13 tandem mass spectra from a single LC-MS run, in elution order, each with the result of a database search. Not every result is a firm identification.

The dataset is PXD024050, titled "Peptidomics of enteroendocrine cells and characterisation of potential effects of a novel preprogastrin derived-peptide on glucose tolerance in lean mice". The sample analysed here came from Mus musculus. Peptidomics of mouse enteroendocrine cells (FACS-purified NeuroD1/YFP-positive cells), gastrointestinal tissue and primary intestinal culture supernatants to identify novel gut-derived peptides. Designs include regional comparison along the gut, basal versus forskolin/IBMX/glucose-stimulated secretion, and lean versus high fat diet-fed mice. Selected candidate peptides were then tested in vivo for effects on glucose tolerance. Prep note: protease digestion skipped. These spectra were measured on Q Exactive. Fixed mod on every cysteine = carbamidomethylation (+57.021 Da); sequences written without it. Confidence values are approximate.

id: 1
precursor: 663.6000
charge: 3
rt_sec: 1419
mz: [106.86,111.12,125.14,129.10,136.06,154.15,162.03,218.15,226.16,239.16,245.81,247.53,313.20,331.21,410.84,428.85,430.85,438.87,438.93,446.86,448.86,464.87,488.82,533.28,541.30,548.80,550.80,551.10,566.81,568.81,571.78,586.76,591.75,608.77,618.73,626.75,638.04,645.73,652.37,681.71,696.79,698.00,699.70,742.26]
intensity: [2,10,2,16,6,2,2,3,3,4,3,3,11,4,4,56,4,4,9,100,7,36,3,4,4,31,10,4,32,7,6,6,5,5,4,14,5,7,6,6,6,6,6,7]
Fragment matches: -
Match: none found

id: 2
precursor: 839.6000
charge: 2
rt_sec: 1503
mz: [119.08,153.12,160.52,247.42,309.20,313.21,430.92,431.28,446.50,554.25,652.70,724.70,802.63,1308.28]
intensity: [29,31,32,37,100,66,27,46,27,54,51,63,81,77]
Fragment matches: -
Match: no reliable match

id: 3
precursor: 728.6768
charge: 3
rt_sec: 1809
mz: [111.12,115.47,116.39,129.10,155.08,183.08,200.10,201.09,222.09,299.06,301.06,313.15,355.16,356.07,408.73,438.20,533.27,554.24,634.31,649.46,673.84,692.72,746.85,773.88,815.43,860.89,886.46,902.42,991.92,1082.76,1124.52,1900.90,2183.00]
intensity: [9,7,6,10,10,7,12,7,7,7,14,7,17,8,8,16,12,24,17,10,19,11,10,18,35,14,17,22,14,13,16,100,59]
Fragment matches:
y5 533.27
y8 +PGK 815.43
y9 +A 886.46
y14++ 673.84
y16++ +AE 773.88
y19++ +GAE 902.42
y20 +P 1900.90
y20+++ 634.31
b5 438.20
PG internal 155.08
QA internal 200.10
AE internal 201.09
PGAE internal 355.16
Match: (pyro)-QTAPGAEAEGSTSQAPGKTEGAR (prob. 90%)

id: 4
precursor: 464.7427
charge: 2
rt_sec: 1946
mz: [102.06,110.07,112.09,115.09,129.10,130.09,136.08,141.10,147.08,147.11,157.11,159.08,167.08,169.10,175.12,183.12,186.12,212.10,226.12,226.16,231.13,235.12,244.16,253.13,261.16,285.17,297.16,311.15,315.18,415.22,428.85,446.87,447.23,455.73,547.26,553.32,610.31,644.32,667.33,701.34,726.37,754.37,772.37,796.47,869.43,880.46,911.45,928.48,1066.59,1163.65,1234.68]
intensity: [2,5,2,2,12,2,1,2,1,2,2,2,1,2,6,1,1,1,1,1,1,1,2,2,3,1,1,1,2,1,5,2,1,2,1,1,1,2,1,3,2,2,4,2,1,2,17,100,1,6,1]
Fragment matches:
y1 +R 175.12
y5 547.26
y6 +P 644.32
y7 +G 701.34
y8 +A 772.37
b3 +RAG 285.17
b6 +PPM 610.31
b7 +G 667.33
b8 +S 754.37
y1-H2O 157.11
b5-H2O++ 231.13
a8 726.37
prec-H2O++ 455.73
prec 928.48
imm. R-NH3 112.09
Match: RAGPPMGSR (prob. 90%)

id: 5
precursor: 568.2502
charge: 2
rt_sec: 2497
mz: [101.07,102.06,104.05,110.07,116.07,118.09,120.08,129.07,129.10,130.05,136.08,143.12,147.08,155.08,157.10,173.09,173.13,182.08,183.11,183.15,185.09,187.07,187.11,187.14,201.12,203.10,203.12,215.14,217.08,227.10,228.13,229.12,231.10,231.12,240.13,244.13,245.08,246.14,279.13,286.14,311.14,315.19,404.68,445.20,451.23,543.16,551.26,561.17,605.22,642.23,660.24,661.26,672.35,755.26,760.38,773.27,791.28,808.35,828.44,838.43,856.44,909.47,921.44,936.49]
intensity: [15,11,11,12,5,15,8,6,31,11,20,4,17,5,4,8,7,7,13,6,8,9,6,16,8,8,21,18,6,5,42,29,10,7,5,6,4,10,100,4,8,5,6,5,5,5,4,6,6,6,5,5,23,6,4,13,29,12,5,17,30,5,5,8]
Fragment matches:
y1 +V 118.09
y2 +Q 246.14
b2 +MV 231.12
b6 605.22
b8 +GE 791.28
y2-H2O 228.13
y2-NH3 229.12
b8-H2O 773.27
a2 203.12
imm. E 102.06
imm. M 104.05
Match: MVDDGSGEVQV (prob. 95%)

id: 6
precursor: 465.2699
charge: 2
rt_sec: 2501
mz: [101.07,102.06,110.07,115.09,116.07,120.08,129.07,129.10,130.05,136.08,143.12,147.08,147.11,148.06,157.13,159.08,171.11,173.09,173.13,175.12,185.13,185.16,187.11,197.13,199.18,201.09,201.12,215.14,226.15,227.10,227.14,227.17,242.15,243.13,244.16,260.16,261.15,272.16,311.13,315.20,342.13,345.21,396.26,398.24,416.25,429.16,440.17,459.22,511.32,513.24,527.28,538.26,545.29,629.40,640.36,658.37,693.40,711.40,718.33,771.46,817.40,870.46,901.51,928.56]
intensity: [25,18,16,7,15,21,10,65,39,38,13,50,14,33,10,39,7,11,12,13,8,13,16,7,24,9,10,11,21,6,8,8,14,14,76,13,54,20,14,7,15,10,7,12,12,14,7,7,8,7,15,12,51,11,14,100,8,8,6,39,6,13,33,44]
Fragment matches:
y1 +K 147.11
y2 +P 244.16
y3 +T 345.21
y4 +A 416.25
y5 +E 545.29
y6 +L 658.37
y7 +I 771.46
b2 +SA 159.08
b3 +I 272.16
y1-H2O 129.10
y2-H2O 226.15
y2-NH3 227.14
y4-H2O 398.24
y5-H2O 527.28
y6-H2O 640.36
imm. E 102.06
Match: SAILEATPK (prob. 99%)

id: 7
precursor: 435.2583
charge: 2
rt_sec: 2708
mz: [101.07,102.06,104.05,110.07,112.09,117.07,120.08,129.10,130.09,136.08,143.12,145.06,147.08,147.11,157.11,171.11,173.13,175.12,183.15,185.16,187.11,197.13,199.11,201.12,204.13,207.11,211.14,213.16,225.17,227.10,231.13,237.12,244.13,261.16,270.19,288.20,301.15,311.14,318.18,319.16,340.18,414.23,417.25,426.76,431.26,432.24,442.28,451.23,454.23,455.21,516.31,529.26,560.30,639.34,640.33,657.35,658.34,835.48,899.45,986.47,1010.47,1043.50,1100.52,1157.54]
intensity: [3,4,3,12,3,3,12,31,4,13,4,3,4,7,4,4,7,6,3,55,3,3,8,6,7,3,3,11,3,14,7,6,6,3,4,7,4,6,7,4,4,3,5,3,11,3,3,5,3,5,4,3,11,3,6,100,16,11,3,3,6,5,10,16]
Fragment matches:
y1 +K 147.11
y2 +G 204.13
y3 +N 318.18
y4 +L 431.26
y5 +E 560.30
y6 +P 657.35
b2 +VI 213.16
y1-H2O 129.10
y1-NH3 130.09
y2-NH3 187.11
y3-NH3 301.15
y4-NH3 414.23
y6-H2O 639.34
y6-NH3 640.33
a2 185.16
IP-CO internal 183.15
PE-CO internal 199.11
IP internal 211.14
PE internal 227.10
IPE internal 340.18
PELN internal 454.23
imm. E 102.06
Match: VIPELNGK (prob. 98%)

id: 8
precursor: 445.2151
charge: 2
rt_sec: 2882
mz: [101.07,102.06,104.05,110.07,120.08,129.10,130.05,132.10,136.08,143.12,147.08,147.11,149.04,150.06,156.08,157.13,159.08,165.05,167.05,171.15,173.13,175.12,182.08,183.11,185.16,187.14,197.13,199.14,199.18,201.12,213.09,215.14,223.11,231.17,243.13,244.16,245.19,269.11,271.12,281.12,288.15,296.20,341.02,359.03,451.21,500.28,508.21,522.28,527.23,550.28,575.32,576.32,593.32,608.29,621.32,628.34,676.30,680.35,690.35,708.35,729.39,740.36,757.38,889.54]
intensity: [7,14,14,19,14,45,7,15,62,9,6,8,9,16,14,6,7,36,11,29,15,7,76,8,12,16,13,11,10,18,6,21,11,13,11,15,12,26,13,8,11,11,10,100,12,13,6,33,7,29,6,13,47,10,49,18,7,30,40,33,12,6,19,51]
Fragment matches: -
Match: not identified

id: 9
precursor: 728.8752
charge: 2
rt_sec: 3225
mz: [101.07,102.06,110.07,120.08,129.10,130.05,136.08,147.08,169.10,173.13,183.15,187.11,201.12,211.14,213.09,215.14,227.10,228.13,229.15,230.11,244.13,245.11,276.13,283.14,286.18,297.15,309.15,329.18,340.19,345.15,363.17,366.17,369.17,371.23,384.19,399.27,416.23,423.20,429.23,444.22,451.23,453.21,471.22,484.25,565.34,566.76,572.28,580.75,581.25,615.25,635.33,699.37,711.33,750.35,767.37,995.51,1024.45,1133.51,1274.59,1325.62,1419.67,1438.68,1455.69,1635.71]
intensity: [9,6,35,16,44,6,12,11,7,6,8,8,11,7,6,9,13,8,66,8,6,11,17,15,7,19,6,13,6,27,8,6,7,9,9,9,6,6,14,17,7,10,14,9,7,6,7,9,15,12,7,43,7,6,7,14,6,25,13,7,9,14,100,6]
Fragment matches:
y2 +PL 229.15
y7 699.37
y10 +PAQ 995.51
b2 +FQ 276.13
b3 +S 363.17
y2-H2O 211.14
b3-H2O 345.15
b4-H2O 444.22
QPG internal 283.14
PAQ internal 297.15
PGQT internal 384.19
PAQPG internal 451.23
PGQTS internal 471.22
imm. Q 101.07
imm. F 120.08
Match: FQSVPAQPGQTSPL (prob. 90%)

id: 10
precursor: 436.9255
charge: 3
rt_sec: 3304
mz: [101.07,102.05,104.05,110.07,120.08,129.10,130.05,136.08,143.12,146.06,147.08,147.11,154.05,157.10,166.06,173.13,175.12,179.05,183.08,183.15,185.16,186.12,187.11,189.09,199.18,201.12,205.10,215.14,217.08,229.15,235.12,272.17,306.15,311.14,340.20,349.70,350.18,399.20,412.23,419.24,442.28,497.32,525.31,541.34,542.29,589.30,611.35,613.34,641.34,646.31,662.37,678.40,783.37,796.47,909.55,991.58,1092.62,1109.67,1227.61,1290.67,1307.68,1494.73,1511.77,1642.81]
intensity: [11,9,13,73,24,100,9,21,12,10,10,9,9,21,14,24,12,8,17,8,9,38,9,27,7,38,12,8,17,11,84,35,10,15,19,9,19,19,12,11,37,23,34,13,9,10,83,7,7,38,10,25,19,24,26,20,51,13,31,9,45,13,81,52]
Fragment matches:
y1 +R 175.12
y2 +P 272.17
y5 +PIE 611.35
y7 +GK 796.47
y8 +I 909.55
y10 +TV 1109.67
b2-NH3 183.08
imm. E 102.05
Match: AQTVIGKPIEPR (prob. 95%)

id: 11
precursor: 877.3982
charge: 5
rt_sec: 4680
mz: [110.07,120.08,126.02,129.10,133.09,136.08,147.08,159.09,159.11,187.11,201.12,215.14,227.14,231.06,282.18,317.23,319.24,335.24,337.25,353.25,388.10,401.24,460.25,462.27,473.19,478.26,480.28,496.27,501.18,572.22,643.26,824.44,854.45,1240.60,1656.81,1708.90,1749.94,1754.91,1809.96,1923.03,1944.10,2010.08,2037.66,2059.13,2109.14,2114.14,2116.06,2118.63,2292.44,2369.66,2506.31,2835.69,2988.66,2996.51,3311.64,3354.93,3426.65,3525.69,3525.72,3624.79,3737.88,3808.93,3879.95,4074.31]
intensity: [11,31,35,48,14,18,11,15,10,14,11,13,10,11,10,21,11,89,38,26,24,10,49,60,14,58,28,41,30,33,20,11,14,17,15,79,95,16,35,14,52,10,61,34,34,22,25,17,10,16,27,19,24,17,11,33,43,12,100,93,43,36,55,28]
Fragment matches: -
Match: no reliable match

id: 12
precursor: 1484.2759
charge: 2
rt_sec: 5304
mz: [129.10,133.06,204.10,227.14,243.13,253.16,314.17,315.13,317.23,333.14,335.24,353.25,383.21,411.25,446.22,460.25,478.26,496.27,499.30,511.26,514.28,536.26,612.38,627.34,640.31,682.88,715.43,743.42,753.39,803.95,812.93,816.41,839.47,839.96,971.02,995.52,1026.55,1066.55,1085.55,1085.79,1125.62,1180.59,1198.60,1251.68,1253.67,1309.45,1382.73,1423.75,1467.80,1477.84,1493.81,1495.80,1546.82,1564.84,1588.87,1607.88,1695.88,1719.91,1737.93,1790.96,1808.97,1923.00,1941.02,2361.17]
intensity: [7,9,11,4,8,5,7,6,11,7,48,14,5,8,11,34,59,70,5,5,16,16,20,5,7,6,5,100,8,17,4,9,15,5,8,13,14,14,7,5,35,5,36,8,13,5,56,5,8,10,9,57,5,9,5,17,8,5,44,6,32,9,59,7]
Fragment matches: -
Match: not identified

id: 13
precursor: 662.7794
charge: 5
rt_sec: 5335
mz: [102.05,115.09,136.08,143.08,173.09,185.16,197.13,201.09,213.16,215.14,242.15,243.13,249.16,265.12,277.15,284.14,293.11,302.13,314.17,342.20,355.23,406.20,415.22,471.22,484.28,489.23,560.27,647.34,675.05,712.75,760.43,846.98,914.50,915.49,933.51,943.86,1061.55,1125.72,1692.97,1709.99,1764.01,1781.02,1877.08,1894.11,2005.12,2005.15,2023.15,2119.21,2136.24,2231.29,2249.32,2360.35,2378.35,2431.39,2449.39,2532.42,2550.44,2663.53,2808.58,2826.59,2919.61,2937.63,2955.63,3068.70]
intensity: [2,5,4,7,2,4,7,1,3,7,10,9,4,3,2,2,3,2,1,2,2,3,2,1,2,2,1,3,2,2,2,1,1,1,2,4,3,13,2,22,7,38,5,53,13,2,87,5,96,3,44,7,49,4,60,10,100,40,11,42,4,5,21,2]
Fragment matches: -
Match: none found